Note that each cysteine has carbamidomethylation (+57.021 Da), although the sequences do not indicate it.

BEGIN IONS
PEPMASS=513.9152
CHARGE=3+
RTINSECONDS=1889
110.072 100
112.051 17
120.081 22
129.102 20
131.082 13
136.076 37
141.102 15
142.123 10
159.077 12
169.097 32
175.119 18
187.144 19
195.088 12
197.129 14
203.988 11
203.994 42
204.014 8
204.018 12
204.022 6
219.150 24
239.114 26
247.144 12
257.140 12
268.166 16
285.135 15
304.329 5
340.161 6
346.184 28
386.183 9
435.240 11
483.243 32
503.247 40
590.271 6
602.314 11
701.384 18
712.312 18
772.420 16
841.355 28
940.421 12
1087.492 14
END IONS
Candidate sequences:
#1 ITTHFVEGGDHGNR, confident, 99%
Formula: C65H98N22O22
Precursor mass error: +0.8 ppm
Share of listed intensity explained: 54%
Cleavages seen: 7 of 13
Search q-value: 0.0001
Neutral mass: 1538.724 Da
What each peak is:
ion	m/z
Imm-H	110.072
Imm-F	120.081
y1	175.119
a2	187.144
int. HG	195.088
b2-H2O	197.129
int. FV-CO	219.150
int. TH	239.114
int. FV	247.144
int. HF-CO	257.140
int. HF	285.135
int. TTH	340.161
y3	346.184
int. THF	386.183
y4	483.243
y7	712.312
y8	841.355
y9	940.421
y10	1087.492

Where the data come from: Enzymatic digestion was performed using trypsin. Note that the instrument was Q Exactive.